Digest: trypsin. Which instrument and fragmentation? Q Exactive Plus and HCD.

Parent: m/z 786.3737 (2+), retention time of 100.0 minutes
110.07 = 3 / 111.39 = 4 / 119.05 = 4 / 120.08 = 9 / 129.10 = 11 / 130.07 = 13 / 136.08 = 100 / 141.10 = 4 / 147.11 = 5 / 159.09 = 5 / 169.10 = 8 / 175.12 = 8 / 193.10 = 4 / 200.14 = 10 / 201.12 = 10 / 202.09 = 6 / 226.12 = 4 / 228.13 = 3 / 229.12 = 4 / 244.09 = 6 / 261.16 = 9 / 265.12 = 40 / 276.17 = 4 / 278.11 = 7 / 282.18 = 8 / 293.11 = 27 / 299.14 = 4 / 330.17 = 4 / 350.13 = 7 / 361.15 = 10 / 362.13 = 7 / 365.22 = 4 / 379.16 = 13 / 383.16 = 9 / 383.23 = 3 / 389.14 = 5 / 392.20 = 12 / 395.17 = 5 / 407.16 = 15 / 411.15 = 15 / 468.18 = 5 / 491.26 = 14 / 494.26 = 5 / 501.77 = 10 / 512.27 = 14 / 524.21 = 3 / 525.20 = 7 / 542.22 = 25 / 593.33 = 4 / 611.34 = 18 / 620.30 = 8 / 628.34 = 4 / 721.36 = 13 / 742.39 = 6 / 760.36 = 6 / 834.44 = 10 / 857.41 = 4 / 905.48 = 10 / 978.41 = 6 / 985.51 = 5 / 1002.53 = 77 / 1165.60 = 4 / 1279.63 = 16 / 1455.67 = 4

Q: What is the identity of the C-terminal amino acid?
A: Residue: lysine (K).

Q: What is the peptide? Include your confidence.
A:
- YEGGYPALTEVMNK, almost certain, 99%

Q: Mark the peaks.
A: 129.10 y1-H2O, 136.08 imm. Y, 141.10 internal PA-CO, 147.11 y1, 169.10 internal PA, 201.12 internal EV-CO, 229.12 internal EV, 244.09 internal EGG, 261.16 y2, 265.12 a2, 278.11 internal GGY, 282.18 internal PAL, 293.11 b2, 330.17 internal TEV, 350.13 b3, 379.16 a4, 383.23 internal PALT, 389.14 b4-H2O, 392.20 y3, 407.16 b4, 491.26 y4, 501.77 y9^2+, 512.27 internal PALTE, 611.34 internal PALTEV, 620.30 y5, 721.36 y6, 834.44 y7, 905.48 y8, 985.51 y9-NH3, 1002.53 y9, 1165.60 y10, 1279.63 y12